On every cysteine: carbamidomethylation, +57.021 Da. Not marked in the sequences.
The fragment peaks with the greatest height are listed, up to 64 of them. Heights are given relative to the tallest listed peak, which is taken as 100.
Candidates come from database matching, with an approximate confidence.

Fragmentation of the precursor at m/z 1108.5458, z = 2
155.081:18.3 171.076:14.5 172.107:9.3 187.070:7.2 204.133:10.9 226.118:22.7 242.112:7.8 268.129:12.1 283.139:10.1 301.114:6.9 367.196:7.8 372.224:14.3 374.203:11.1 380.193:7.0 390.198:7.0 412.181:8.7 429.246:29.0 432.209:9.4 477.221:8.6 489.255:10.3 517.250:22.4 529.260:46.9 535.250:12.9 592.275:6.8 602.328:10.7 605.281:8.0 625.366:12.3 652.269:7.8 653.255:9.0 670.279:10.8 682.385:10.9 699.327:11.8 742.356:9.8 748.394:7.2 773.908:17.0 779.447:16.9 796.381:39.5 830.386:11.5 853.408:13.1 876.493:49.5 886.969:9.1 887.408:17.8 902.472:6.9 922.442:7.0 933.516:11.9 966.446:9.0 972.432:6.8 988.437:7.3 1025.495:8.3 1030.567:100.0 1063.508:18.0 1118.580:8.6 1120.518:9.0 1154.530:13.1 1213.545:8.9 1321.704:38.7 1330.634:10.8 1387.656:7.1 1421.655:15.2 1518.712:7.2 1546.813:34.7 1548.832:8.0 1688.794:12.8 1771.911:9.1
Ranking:
#1 GENGSPGAPGAPGHPGPPGPVGPAGK (prob. 99%)
Modifications: none
Molecular formula: C96H146N30O31
Theoretical neutral mass: 2215.0770 Da
Error: +0.0 ppm
Backbone bonds with an ion: 15 of 25
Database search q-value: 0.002
From protein: Collagen alpha-1(III) chain (COL3A1, P02461)
Residues: 1035-1060
Protein's organism: Homo sapiens
Marked peaks: 155.08 PG internal; 187.07 b2; 204.13 y2; 226.12 PGA internal; 242.11 GSP internal; 283.14 GAPG internal; 301.11 b3; 372.22 y4; 380.19 PGAPG internal; 429.25 y5; 517.25 PGAPGH internal; 625.37 y7; 652.27 b8-H2O; 653.26 b8-NH3; 670.28 b8; 682.39 y8; 773.91 y18^2+; 779.45 y9; 876.49 y10; 933.52 y11; 1030.57 y12; 1321.70 y15; 1546.81 y18; 1688.79 b20; 1771.91 y21

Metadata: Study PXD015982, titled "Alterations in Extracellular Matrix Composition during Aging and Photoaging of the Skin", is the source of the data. Species sampled: Homo sapiens. Proteolysis: trypsin. Data were collected with HCD fragmentation on LTQ Orbitrap Velos.